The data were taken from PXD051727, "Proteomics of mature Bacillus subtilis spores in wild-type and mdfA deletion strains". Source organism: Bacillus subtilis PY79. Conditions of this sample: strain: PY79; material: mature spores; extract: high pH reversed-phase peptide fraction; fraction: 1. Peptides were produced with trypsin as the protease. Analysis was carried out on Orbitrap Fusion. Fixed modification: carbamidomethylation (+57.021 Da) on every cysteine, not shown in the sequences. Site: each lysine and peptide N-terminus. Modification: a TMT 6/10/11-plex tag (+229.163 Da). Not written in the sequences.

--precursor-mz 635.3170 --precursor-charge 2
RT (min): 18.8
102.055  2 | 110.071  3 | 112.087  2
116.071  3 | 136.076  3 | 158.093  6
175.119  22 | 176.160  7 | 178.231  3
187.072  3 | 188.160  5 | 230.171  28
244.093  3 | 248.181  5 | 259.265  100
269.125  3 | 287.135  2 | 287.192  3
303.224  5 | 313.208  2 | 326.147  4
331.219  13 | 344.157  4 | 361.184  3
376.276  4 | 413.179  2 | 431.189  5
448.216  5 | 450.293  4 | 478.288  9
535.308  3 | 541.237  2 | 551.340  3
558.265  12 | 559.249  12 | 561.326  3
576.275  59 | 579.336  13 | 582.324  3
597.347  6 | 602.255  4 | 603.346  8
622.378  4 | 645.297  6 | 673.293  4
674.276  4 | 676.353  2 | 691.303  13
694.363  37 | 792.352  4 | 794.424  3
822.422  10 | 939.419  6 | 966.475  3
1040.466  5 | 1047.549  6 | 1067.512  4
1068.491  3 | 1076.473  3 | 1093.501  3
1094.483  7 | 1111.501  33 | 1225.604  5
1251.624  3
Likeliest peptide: TFTN[Deamidated]QSGER - 99%
PTMs: deamidation on N4
Calculated monoisotopic mass: 1268.6200 Da
Matched intensity: 55%
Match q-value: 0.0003
Protein: Single-stranded DNA-binding protein A (ssbA, P37455)
Position in protein: 36-44
Taxon: Bacillus subtilis
Observed mass: 1268.619 Da
Fragment ions:
102.055  2 "imm. E" | 110.071  3 "n/a" | 112.087  2 "imm. R-NH3"
116.071  3 "n/a" | 136.076  3 "n/a" | 158.093  6 "y1-NH3+"
175.119  22 "y1+" | 176.160  7 "n/a" | 178.231  3 "n/a"
187.072  3 "int(GE)" | 188.160  5 "n/a" | 230.171  28 "tag ion"
244.093  3 "int(N[Deamidated]Q)" | 248.181  5 "n/a" | 259.265  100 "n/a"
269.125  3 "n/a" | 287.135  2 "y2-NH3+" | 287.192  3 "n/a"
303.224  5 "a1+" | 313.208  2 "n/a" | 326.147  4 "n/a"
331.219  13 "b1+" | 344.157  4 "y3-NH3+" | 361.184  3 "y3+"
376.276  4 "n/a" | 413.179  2 "n/a" | 431.189  5 "y4-NH3+"
448.216  5 "y4+" | 450.293  4 "a2+" | 478.288  9 "b2+"
535.308  3 "n/a" | 541.237  2 "n/a" | 551.340  3 "a3+"
558.265  12 "y5-H2O+" | 559.249  12 "y5-NH3+" | 561.326  3 "b3-H2O+"
576.275  59 "y5+" | 579.336  13 "b3+" | 582.324  3 "n/a"
597.347  6 "n/a" | 602.255  4 "n/a" | 603.346  8 "n/a"
622.378  4 "n/a" | 645.297  6 "n/a" | 673.293  4 "y6-H2O+"
674.276  4 "y6-NH3+" | 676.353  2 "b4-H2O+" | 691.303  13 "y6+"
694.363  37 "b4+" | 792.352  4 "y7+" | 794.424  3 "a5+"
822.422  10 "b5+" | 939.419  6 "y8+" | 966.475  3 "b7+"
1040.466  5 "n/a" | 1047.549  6 "n/a" | 1067.512  4 "n/a"
1068.491  3 "n/a" | 1076.473  3 "n/a" | 1093.501  3 "n/a"
1094.483  7 "n/a" | 1111.501  33 "n/a" | 1225.604  5 "n/a"
1251.624  3 "n/a"